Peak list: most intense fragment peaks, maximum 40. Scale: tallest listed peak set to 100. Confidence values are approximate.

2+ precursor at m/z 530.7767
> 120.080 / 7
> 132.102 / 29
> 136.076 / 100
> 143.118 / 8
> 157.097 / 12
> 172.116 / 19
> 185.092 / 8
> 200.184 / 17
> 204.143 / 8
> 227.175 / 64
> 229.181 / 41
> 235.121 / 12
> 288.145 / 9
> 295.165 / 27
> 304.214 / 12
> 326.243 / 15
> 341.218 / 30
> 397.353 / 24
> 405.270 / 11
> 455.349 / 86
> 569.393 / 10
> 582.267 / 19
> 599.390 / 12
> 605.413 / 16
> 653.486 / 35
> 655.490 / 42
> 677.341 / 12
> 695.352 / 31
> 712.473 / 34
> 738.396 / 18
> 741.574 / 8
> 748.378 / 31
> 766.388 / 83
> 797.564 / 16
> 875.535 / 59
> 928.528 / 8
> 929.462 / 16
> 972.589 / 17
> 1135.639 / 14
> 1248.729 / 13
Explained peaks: {"y1 +L": 132.102, "y2 +Y": 295.165, "b2 +HP": 235.121, "b5 +AEF": 582.267, "b6 +L": 695.352, "b7 +A": 766.388, "b3-H2O": 288.145, "b6-H2O": 677.341, "b7-H2O": 748.378, "a7": 738.396, "immonium F": 120.080, "immonium Y": 136.076}
Leading candidate: HPAEFLAYL
P(correct): 0.99
Modifications: none
Monoisotopic mass: 1059.5389 Da
Matched intensity: 36%
Cleavages seen: 5 of 8
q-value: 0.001
Protein match: BLOC-2 complex member HPS5 (HPS5, Q9UPZ3)
Residues: 886-894
Precursor neutral mass: 1059.539 Da
Order taken from the database: H1-P2, A3-F5
Likely co-fragmented peptide: SPYLRPLTL/2 at m/z 530.31, with b2 185.092, y5 599.390, y6 712.473, y7 875.535, b8 928.528, y8 972.589

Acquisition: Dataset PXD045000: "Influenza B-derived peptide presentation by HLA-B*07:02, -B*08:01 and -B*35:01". This sample is of Homo sapiens origin. Recorded for this sample: strain: C1R.B*07:02; material: B-lymphoblastoid cells; genotype: transfected with HLA-B*07:02; treatment: uninfected; extract: HLA class I peptides immunopurified with W6/32 antibody; fraction: pool 5. The peptides were measured without protease digestion. The instrument used was Q Exactive.